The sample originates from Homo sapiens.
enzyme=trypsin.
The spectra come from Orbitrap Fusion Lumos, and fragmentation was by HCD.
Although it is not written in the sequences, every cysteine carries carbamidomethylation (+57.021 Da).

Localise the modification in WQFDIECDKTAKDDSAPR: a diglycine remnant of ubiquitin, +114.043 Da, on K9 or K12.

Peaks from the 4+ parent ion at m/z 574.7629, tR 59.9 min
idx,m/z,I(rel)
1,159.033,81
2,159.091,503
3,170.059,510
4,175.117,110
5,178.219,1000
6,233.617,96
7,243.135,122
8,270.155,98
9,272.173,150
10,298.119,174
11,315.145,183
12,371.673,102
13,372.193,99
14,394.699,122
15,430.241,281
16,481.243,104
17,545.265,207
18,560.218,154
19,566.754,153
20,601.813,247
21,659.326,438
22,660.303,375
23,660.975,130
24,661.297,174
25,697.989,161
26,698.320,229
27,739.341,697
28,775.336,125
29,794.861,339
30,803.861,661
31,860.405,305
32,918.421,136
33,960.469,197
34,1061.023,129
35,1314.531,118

The location is K9: WQFDIECDK[GG]TAKDDSAPR. y7++ at 394.699 and y9 at 960.469 can be matched with the modification on K9, but not with it on K12.

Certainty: high
Assignments: 159.09 -> immonium W, 175.12 -> y1, 243.14 -> internal IE, 272.17 -> y2, 298.12 -> b2-NH3, 315.15 -> b2, 394.70 -> y7++, 430.24 -> y4, 545.27 -> y5, 560.22 -> b4-NH3, 601.81 -> y10++, 659.33 -> y11++, 660.30 -> y6, 661.30 -> y16+++, 739.34 -> y12++, 794.86 -> y13-H2O++, 803.86 -> y13++, 860.41 -> y14++, 960.47 -> y9